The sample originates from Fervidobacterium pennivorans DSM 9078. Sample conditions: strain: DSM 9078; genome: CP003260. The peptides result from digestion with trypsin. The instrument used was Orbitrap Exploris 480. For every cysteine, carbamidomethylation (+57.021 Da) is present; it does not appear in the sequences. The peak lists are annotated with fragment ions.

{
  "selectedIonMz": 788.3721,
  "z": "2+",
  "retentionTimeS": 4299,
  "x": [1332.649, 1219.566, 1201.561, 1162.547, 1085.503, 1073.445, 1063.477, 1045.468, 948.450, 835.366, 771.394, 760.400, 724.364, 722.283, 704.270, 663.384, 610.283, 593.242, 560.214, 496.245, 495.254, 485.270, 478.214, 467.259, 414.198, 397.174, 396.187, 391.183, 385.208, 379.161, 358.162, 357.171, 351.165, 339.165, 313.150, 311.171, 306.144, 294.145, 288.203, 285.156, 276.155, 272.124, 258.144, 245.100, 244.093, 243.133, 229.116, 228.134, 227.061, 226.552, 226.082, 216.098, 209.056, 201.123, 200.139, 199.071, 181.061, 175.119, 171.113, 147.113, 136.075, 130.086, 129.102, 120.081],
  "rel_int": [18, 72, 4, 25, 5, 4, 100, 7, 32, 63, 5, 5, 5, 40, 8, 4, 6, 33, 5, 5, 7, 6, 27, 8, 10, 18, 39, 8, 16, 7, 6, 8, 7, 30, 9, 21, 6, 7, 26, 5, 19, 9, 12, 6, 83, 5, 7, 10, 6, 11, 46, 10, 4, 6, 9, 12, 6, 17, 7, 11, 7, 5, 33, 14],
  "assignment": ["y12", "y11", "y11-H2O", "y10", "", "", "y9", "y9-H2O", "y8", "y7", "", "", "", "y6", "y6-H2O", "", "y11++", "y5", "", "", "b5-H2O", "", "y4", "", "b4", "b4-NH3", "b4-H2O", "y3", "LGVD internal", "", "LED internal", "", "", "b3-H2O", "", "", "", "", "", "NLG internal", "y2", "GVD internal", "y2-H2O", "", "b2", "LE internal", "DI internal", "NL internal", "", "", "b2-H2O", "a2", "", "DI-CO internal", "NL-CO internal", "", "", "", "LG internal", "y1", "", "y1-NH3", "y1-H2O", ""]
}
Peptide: ENLGVDILEDSDEK [0.99]
Mods: none | Elemental formula: C65H106N16O29 | Monoisotopic mass: 1574.7312 Da | Precursor error: -1.0 ppm | Backbone bonds with an ion: 12 of 13 | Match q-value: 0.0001 | From protein: Lysine--tRNA ligase (lysS, H9UDF1) | Organism: Fervidobacterium pennivorans | Measured neutral mass: 1574.730 Da | Order not fixed by the main ion series: E1-N2